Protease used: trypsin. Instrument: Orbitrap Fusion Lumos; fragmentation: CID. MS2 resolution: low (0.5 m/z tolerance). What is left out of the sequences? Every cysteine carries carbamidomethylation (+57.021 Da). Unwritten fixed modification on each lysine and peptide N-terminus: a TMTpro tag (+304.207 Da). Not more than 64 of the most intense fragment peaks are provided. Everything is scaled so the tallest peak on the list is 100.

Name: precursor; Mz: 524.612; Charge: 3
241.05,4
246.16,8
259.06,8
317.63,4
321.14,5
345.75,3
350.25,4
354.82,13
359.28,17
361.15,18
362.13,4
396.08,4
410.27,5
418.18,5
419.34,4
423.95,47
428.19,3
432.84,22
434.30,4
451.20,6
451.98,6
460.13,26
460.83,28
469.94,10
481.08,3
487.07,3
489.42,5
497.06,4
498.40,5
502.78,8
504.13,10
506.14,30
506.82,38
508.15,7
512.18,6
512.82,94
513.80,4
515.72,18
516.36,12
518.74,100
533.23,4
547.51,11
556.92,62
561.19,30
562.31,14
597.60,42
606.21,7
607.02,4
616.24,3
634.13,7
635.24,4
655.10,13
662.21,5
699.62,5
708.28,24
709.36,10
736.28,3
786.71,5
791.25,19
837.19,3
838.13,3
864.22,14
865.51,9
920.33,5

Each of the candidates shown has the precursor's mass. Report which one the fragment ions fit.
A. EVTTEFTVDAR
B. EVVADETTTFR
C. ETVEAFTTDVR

Which one? A, EVTTEFTVDAR. How many b and y ions match? 13 for A, 2 for B and 3 for C.

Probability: 0.99
Marked peaks: 518.74 precursor-H2O^3; 556.92 b7^2; 423.95 b5-H2O^2; 561.19 y5; 506.14 b6^2; 460.83 y8-H2O^2; 460.13 y4; 708.28 y6; 432.84 b5^2; 361.15 y3; 562.31 y5 iso1; 864.22 b5; 354.82 y6^2; 709.36 y6 iso1; 469.94 y8^2; 246.16 y2; 920.33 y8-H2O; 362.13 y3 iso1; 533.23 b2; 434.30 b1; 616.24 b3-H2O